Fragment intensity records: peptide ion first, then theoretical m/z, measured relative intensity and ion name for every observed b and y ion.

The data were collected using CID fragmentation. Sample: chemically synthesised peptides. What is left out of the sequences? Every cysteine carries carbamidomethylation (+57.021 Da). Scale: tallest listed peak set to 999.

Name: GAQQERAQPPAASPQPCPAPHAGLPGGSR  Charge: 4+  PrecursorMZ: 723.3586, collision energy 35
435.215, 20 "b8++"
474.754, 10 "y10++"
483.741, 40 "b9++"
533.600, 90 "y16+++"
562.611, 20 "y17+++"
567.786, 30 "b11++"
603.305, 50 "b12++"
646.821, 130 "b13++"
674.671, 999 "y21+++"
687.341, 100 "y14++"
759.376, 20 "b15++"
799.896, 220 "y16++"
836.084, 10 "y25+++"
843.412, 60 "y17++"
869.422, 250 "b8"
878.931, 70 "y18++"
962.976, 70 "y20++"
1011.502, 60 "y21++"
1292.634, 20 "b13"

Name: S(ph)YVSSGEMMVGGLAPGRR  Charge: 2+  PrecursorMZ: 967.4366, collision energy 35
331.220, 10 "y2"
485.294, 140 "y4"
507.287, 30 "y10++"
556.331, 60 "y5"
572.808, 80 "y11++"
637.329, 20 "y12++"
665.840, 170 "y13++"
669.415, 30 "y6"
709.356, 160 "y14++"
726.437, 50 "y7"
752.872, 380 "y15++"
783.458, 150 "y8"
790.266, 20 "b7"
880.381, 40 "b17++"
882.527, 80 "y9"
883.937, 999 "y17++"
921.306, 100 "b8"
1013.567, 10 "y10"
1052.346, 30 "b9"
1144.608, 40 "y11"
1151.415, 20 "b10"
1449.579, 10 "b14"

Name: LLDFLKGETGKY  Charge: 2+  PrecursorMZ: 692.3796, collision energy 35
227.175, 219 "b2"
310.176, 27 "y2"
327.658, 14 "y6++"
342.202, 315 "b3"
367.198, 27 "y3"
458.761, 123 "b8++"
468.245, 68 "y4"
489.271, 110 "b4"
521.782, 55 "y9++"
537.795, 55 "b10++"
579.295, 219 "y10++"
601.843, 123 "b11++"
602.355, 999 "b5"
635.838, 123 "y11++"
654.309, 123 "y6"
730.450, 14 "b6"
782.404, 123 "y7"
895.488, 55 "y8"
916.514, 110 "b8"
1017.562, 68 "b9"
1042.557, 55 "y9"
1074.583, 753 "b10"
1157.584, 110 "y10"
1202.678, 27 "b11"